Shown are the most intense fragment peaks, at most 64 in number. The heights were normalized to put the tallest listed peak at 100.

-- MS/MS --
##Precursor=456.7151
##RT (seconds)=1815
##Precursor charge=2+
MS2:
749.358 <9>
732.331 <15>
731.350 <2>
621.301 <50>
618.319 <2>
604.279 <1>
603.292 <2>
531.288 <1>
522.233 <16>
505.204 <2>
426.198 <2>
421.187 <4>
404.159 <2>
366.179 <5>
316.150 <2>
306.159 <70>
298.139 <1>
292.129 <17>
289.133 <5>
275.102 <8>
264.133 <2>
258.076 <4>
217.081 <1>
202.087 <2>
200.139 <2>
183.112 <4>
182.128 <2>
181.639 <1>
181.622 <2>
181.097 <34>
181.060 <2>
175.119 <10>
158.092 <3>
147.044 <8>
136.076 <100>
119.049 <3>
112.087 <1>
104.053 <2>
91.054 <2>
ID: YQVTDMR (prob. 0.99)
Elemental formula: C38H61N11O13S | Calculated monoisotopic mass: 911.4171 Da | Error: -1.6 ppm | Share of listed intensity explained: 82% | Cleavages seen: 6 of 6 | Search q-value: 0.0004 | Order not fixed by the main ion series: none
Assigned peaks:
175.119  y(1)
306.159  y(2)
421.187  y(3)
522.233  y(4)
621.301  y(5)
749.358  y(6)
292.129  b(2)
158.092  y(1)-NH3
289.133  y(2)-NH3
404.159  y(3)-NH3
505.204  y(4)-NH3
603.292  y(5)-H2O
604.279  y(5)-NH3
731.350  y(6)-H2O
732.331  y(6)-NH3
366.179  y(6)-H2O 2+
275.102  b(2)-NH3
264.133  a(2)
217.081  int TD
298.139  int VTD-H2O
316.150  int VTD
104.053  immonium M
112.087  immonium R-NH3
136.076  immonium Y

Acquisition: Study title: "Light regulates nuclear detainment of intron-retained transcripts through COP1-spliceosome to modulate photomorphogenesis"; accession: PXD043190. Sample organism: Arabidopsis thaliana. Sample conditions: genotype: DCS3 overexpression (HA tag); treatment: immunoprecipitation bait DCS3 (HA tag). The proteins were cleaved with trypsin. Mass spectrometer Orbitrap Fusion, fragmentation HCD.